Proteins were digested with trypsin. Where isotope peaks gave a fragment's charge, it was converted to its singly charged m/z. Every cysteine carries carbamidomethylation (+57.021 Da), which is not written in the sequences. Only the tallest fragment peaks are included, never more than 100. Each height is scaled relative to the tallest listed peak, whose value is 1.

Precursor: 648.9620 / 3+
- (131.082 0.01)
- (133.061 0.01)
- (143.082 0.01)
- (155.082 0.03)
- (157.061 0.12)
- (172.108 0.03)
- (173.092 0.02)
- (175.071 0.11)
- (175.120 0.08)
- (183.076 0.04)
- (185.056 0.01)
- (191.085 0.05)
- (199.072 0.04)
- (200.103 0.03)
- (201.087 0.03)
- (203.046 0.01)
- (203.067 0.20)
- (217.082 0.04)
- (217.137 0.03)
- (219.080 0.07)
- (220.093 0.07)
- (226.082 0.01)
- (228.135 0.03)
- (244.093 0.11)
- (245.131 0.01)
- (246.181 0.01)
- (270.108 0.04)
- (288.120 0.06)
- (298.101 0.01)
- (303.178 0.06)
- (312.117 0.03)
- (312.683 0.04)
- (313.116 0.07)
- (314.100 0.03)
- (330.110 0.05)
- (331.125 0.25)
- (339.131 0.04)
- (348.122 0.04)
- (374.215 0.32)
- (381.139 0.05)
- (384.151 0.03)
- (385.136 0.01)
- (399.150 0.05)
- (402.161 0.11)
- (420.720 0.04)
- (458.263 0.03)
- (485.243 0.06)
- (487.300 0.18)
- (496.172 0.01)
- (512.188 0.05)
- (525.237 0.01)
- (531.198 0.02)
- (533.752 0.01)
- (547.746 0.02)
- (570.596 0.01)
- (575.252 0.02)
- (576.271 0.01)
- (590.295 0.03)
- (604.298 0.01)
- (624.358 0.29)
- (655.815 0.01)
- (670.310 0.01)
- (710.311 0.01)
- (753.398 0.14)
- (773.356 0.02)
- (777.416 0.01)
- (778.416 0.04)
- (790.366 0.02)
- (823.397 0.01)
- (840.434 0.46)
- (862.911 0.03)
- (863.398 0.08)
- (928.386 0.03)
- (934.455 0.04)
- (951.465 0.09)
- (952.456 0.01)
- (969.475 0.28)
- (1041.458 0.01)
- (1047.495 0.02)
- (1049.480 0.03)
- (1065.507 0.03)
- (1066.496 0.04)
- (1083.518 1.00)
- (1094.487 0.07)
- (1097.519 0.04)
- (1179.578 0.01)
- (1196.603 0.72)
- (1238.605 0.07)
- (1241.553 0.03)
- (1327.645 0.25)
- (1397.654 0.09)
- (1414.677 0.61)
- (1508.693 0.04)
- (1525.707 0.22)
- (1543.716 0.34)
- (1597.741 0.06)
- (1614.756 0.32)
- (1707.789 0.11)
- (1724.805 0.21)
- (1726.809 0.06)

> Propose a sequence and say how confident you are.
#1 SDQAESMLNESEHIAQR, very strong

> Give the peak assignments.
mz,ion
1083.52,y(9)
1196.60,y(10)
1414.68,y(12)
840.43,y(7)
1543.72,y(13)
1614.76,y(14)
374.22,y(3)
624.36,y(5)
969.48,y(8)
331.13,b(3)
1327.65,y(11)
1525.71,y(13)-H2O
1724.81,y(15)-H2O
203.07,b(2)
487.30,y(4)
753.40,y(6)
402.16,b(4)
175.07,a(2)
244.09,internal-DQ
1397.65,y(12)-NH3
951.47,y(8)-H2O
863.40,y(15)-NH3^2
175.12,y(1)
219.08,internal-SM
313.12,b(3)-H2O
288.12,internal-AES
1597.74,y(14)-NH3
303.18,y(2)
485.24,y(8)^2
330.11,internal-ESM-H2O
191.09,internal-SM-CO
1066.50,y(9)-NH3
199.07,internal-ES-H2O
312.68,y(5)^2
348.12,internal-ESM
217.08,internal-ES
270.11,internal-AES-H2O
183.08,internal-AE-H2O
420.72,y(7)^2
228.14,internal-LN
384.15,b(4)-H2O
590.30,y(10)-NH3^2
200.10,internal-QA
217.14,internal-ML-CO
201.09,internal-AE
1065.51,y(9)-H2O
314.10,b(3)-NH3
862.91,y(15)-H2O^2
172.11,internal-QA-CO
173.09,internal-AE-CO
533.75,y(9)-NH3^2
1179.58,y(10)-NH3
385.14,b(4)-NH3
952.46,y(8)-NH3
245.13,internal-ML
655.82,y(11)-NH3^2
185.06,b(2)-H2O